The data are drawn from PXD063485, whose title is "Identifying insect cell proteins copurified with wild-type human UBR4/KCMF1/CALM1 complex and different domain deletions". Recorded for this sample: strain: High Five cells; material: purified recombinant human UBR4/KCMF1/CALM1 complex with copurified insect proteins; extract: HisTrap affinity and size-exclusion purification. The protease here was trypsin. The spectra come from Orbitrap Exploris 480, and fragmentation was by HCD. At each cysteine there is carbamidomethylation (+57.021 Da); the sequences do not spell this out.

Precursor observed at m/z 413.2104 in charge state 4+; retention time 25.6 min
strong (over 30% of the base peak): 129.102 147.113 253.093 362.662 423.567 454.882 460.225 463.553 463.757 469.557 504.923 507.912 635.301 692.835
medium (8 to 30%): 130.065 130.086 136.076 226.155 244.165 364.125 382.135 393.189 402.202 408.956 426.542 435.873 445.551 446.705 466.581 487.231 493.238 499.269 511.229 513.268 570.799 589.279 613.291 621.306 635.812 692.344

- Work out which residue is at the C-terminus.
  That is lysine (K).

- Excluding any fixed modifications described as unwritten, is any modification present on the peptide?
  Nope.

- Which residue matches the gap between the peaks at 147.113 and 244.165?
  For a gap of 97.052, the match is proline (P), with residue mass 97.053.

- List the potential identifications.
  HDEWRPAERQTPK, confident

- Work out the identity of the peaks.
  m/z 469.557: b(11)+++
m/z 129.102: y(1)-H2O+
m/z 423.567: y(10)+++
m/z 504.923: y(12)+++
m/z 253.093: b(2)+
m/z 362.662: b(5)++
m/z 463.757: y(8)++
m/z 147.113: y(1)+
m/z 244.165: y(2)+
m/z 435.873: b(10)+++
m/z 130.086: y(1)-NH3+
m/z 382.135: b(3)+
m/z 364.125: b(3)-H2O+
m/z 393.189: b(9)+++
m/z 446.705: b(7)++
m/z 226.155: y(2)-H2O+
m/z 511.229: b(8)++
m/z 589.279: b(9)++
m/z 466.581: y(11)+++
m/z 408.956: p-NH3++++

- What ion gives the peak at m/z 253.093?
  m/z 253.093 = b(2)+; the first 2 residues (HD), charge 1+.

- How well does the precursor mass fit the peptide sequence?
  Calc. m/z 413.2090, error +3.3 ppm.

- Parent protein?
  Titin isoform X1 (LOC113495447, A0A7E5VNR1), residues 2496 to 2508.